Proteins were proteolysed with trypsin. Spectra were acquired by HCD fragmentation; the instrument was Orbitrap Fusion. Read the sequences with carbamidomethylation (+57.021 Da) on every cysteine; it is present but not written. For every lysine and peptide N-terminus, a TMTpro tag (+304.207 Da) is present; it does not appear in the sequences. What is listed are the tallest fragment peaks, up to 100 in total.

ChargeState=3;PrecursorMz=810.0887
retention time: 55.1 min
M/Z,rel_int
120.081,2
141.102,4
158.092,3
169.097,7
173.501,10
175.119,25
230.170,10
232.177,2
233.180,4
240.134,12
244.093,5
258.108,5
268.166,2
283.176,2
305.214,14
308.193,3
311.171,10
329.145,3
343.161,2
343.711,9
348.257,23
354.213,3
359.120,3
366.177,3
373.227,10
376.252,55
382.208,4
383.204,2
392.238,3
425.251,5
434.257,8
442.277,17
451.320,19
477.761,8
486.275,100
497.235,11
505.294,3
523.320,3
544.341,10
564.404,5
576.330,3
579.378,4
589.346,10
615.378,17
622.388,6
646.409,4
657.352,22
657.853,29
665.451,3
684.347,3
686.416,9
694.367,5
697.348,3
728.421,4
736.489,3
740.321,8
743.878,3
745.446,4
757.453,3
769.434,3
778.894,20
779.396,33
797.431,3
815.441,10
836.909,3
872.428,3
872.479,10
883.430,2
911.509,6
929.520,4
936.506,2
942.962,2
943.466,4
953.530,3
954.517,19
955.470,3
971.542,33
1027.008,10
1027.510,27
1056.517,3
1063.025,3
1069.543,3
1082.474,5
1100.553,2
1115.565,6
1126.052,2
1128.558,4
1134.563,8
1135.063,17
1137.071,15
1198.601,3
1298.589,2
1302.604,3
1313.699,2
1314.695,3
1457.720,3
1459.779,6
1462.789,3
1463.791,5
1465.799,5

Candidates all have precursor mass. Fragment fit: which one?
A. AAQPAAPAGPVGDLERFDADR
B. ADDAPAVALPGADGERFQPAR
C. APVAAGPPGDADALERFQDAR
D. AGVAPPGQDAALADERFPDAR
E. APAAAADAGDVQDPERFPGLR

The answer is E.

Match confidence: confident
Peak assignments:
  486.28 y8^2+
  376.25 b1
  971.54 y8
  779.40 y14^2+ M+1
  657.85 y11^2+ M+1
  175.12 y1
  348.26 a1
  657.35 y11^2+
  778.89 y14^2+
  954.52 y8-NH3
  615.38 b4
  442.28 y4
  305.21 tag ion
  240.13 PAA internal
  497.24 PAAAAD internal
  1027.01 y20^2+
  544.34 b3
  589.35 y5
  373.23 y6^2+
  872.48 b7
  311.17 PAAA internal
  686.42 b5
  477.76 y8-NH3^2+
  169.10 PA internal
  1115.57 b10
  244.09 QD internal
  258.11 AAD internal
  425.25 y4-NH3
  745.45 y6
  382.21 PAAAA internal
  728.42 y6-NH3
  943.47 y18^2+ M+1
  141.10 PA-CO internal
  1069.54 y9-NH3
  1457.72 b13
  757.45 b6
  359.12 DAGD internal
  158.09 y1-NH3
  953.53 y8-H2O
  329.15 AAAD internal
  684.35 PERFPG internal
  1314.70 y11 M+1
  343.16 DVQ internal
  383.20 PER internal
  120.08 imm F
  268.17 PGL internal
  942.96 y18^2+
  1313.70 y11